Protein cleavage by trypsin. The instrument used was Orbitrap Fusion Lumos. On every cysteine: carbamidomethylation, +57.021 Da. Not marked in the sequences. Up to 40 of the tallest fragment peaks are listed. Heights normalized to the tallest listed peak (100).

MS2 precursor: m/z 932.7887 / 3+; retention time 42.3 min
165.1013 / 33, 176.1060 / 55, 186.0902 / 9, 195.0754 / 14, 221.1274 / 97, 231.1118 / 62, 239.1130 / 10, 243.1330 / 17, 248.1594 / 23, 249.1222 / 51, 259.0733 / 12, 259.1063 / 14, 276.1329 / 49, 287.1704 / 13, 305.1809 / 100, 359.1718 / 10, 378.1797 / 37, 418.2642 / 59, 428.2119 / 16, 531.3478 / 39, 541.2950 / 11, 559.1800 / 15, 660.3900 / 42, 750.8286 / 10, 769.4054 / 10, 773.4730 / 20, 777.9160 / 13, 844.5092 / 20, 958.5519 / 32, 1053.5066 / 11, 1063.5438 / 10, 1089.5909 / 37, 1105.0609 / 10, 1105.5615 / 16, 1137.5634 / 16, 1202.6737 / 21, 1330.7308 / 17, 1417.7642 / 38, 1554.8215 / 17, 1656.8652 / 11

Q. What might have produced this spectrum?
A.
1. FTFQM[+15.9949]DNAGLTHSQLMNAIELIGTK (confidence 99%)

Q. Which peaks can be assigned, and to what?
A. y3 = 305.1809 | a2 = 221.1274 | b2-H2O = 231.1118 | y4 = 418.2642 | b2 = 249.1222 | int FQ = 276.1329 | y6 = 660.3900 | y5 = 531.3478 | y13 = 1417.7642 | y10 = 1089.5909 | b3-H2O = 378.1797 | y9 = 958.5519 | y2 = 248.1594 | y11 = 1202.6737 | y8 = 844.5092 | y7 = 773.4730 | int IE = 243.1330 | y14 = 1554.8215 | y12 = 1330.7308 | int NAIE = 428.2119 | y3-H2O = 287.1704 | y14²⁺ = 777.9160 | y20²⁺ = 1063.5438 | y14-NH3²⁺ = 769.4054 | int LMN = 359.1718 | int TH = 239.1130